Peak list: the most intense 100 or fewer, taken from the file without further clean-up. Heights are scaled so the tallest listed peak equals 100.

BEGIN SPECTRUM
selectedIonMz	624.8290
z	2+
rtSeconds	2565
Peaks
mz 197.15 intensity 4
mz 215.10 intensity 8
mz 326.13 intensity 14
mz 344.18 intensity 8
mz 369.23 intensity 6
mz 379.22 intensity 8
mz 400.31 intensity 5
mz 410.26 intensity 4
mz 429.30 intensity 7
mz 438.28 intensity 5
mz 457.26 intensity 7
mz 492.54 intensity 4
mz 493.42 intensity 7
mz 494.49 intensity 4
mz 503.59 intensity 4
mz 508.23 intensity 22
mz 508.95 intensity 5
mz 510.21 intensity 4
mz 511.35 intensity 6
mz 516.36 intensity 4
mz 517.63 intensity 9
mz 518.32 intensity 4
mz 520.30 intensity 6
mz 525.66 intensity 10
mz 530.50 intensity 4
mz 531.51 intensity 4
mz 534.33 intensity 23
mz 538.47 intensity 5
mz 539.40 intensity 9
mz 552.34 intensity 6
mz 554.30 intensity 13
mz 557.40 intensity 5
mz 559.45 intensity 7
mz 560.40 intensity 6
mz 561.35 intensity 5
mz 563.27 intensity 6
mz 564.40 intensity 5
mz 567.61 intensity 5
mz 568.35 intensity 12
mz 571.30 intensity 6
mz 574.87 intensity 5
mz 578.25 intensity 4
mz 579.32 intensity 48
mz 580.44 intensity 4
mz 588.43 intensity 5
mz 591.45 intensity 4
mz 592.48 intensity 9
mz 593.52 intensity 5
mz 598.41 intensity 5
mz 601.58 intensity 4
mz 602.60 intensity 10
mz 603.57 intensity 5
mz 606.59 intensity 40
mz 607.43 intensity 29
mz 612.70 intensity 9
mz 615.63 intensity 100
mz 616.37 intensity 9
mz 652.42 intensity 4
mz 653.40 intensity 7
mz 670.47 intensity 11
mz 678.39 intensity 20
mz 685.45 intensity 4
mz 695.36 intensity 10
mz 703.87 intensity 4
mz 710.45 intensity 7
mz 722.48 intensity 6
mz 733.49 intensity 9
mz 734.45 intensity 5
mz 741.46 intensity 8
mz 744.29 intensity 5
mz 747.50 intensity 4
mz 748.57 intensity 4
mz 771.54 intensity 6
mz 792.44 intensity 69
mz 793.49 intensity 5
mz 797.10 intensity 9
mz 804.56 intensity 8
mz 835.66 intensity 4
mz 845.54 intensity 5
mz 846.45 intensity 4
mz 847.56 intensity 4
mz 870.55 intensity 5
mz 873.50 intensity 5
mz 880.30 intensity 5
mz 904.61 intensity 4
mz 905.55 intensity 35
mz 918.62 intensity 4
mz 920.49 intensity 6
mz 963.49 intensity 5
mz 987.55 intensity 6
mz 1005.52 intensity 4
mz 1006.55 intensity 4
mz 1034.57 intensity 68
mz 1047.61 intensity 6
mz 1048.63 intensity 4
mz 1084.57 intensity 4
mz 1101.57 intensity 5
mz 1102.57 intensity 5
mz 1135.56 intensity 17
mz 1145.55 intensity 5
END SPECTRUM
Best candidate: ITEINVAETMK
Reliability: 99%
Precursor mass error: +0.2 ppm | Bond coverage: 8 of 10 | Residues the ladder does not order: T9-K11
Identified fragments: b2-H2O 197.15; b2 215.10; b3-H2O 326.13; b3 344.18; y3 379.22; a4 429.30; b4 457.26; y4 508.23; b5-NH3 554.30; y10^2 568.35; b5 571.30; y5 579.32; y5 M+1 580.44; precursor-H2O^2 615.63; b6-H2O 652.42; b6-NH3 653.40; b6 670.47; y6 678.39; b7 741.46; y7 792.44; y7 M+1 793.49; b8 870.55; y8 905.55; y9 1034.57; b10-H2O 1084.57; y10 1135.56

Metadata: Proteins were proteolysed with trypsin. Fragmentation: CID; instrument: LTQ Orbitrap Velos. Fragment masses are of low resolution, good to about 0.5 m/z.